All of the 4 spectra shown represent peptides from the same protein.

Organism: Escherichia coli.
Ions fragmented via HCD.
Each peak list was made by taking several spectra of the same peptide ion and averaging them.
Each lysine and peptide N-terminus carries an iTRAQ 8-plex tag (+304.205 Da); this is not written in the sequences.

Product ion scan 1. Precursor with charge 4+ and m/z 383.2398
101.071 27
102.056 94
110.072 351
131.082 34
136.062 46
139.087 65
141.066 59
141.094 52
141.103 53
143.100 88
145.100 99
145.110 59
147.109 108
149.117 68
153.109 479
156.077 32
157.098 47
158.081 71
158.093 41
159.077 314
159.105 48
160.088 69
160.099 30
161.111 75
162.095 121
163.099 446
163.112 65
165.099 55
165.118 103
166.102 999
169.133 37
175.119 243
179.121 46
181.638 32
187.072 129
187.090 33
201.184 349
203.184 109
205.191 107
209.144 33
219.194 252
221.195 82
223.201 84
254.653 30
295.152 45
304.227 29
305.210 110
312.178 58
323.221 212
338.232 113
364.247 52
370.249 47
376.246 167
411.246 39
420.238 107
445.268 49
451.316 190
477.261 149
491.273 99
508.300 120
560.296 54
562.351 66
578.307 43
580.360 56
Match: DGLKPVHR
Match confidence: 0.99
Alternatives: -
Identified fragments: 110.072 is H immonium, 175.119 is y1+, 477.261 is b2+, 508.300 is y4+, 305.210 is tag ion, 420.238 is b1+, 491.273 is y4-NH3+, 562.351 is a3+, 312.178 is y2+, 295.152 is y2-NH3+, 158.093 is y1-NH3+, 411.246 is y3+, 254.653 is y4++

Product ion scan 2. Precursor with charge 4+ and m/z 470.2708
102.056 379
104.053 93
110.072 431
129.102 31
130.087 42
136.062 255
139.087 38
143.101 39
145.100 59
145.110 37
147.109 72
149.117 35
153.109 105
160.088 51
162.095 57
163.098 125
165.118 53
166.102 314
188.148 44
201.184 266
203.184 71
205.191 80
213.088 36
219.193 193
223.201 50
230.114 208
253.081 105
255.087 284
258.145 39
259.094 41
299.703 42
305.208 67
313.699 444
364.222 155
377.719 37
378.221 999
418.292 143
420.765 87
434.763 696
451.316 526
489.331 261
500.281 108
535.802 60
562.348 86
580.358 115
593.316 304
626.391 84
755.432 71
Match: IAHELMADLEK
Match confidence: 0.99
Alternatives: -
Identified fragments: 378.221 is b4++, 434.763 is b5++, 451.316 is y1+, 313.699 is b3++, 110.072 is H immonium, 102.056 is E immonium, 593.316 is b8++, 489.331 is b2+, 418.292 is b1+, 580.358 is y2+, 500.281 is b6++, 104.053 is M immonium, 562.348 is y2-H2O+, 626.391 is b3+, 755.432 is b4+, 305.208 is tag ion, 535.802 is b7++

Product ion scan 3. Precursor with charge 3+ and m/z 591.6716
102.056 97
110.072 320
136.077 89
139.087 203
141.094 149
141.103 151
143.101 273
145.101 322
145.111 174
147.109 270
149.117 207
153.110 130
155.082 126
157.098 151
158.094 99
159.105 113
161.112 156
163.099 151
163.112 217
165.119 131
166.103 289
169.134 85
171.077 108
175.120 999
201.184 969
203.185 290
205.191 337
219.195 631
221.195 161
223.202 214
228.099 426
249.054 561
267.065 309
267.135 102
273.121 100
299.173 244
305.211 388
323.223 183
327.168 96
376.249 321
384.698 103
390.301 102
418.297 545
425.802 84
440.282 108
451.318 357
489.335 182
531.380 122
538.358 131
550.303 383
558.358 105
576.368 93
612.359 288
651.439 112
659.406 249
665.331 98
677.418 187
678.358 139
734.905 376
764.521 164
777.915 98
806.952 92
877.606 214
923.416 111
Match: IKEEDFIDR
Match confidence: 0.99
Alternatives: -
Identified fragments: 175.120 is y1+, 418.297 is b1+, 305.211 is tag ion, 550.303 is y4+, 612.359 is b5++, 678.358 is y8++, 923.416 is y7+, 390.301 is a1+, 267.135 is y4-NH3++, 273.121 is y2-NH3+, 158.094 is y1-NH3+, 665.331 is y5+, 102.056 is E immonium, 425.802 is b2++

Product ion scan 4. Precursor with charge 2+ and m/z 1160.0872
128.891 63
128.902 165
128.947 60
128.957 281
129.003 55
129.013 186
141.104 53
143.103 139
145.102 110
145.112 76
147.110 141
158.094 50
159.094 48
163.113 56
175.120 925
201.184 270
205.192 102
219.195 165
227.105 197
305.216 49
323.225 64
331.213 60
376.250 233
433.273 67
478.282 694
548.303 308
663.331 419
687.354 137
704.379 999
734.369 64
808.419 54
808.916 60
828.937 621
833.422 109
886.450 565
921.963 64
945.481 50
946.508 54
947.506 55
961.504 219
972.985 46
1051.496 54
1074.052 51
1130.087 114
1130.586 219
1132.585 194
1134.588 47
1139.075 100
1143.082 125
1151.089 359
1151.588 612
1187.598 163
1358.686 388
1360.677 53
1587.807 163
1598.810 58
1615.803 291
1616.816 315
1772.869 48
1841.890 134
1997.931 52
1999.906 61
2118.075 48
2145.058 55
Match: AGDDAARPEWLEPEFGVR
Match confidence: 0.99
Alternatives: -
Identified fragments: 704.379 is y6+, 175.120 is y1+, 478.282 is y4+, 828.937 is y14++, 1151.588 is precursor-NH3++, 886.450 is y15++, 663.331 is b4+, 1358.686 is y11+, 1151.089 is precursor-H2O++, 1616.816 is b12+ M+1, 548.303 is b3+, 1615.803 is b12+, 376.250 is b1+, 961.504 is b7+, 227.105 is internal-PE, 1132.585 is y9+, 1187.598 is b9+, 1587.807 is a12+, 687.354 is b10++, 1841.890 is b14+, 833.422 is y7+, 433.273 is b2+, 734.369 is b5+, 808.916 is b12++ M+1, 331.213 is y3+, 1598.810 is b12-NH3+, 947.506 is y8+ M+1, 2145.058 is b17+, 946.508 is y8+, 808.419 is b12++, 158.094 is y1-NH3+, 305.216 is tag ion, 159.094 is W immonium

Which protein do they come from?
DNA gyrase subunit A (gyrA, P0AES4).

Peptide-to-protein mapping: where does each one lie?
DGLKPVHR (39-46), IAHELMADLEK (130-140), AGDDAARPEWLEPEFGVR (427-444), IKEEDFIDR (572-580).

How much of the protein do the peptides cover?
The sequence coverage is 46 of 875 residues, equal to 5%.